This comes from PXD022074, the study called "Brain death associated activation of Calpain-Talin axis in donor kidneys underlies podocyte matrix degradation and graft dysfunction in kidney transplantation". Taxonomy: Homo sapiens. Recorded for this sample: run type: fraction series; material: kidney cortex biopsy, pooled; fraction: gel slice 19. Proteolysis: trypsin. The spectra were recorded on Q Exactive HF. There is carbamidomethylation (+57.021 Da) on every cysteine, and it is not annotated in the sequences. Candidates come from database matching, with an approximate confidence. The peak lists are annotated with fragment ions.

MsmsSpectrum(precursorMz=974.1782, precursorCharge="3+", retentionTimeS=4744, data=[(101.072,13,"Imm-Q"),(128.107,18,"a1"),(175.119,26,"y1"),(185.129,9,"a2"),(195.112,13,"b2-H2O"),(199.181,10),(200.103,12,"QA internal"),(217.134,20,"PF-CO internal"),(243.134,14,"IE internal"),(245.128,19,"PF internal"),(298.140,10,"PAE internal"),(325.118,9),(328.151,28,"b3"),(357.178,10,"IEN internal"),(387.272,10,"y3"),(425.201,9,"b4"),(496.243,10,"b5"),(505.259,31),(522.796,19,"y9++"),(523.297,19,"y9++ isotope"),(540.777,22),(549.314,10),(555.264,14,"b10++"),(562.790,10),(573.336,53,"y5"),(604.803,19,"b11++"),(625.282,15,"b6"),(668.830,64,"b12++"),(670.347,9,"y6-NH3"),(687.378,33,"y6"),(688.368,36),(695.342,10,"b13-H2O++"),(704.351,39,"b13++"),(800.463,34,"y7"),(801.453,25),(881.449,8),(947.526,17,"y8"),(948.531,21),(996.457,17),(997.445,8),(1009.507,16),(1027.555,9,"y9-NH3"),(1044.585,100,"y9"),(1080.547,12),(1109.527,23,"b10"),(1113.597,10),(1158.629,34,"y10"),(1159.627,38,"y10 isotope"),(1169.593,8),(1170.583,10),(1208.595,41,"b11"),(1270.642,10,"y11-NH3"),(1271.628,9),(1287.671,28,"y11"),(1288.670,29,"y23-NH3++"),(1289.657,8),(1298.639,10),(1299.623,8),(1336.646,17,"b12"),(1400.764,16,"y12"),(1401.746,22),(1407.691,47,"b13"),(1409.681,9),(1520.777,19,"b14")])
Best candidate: (ac)-LGDPAEYAHLVQAIIENPFLNGEVIR (confidence 80%)
Measured neutral mass: 2919.513 Da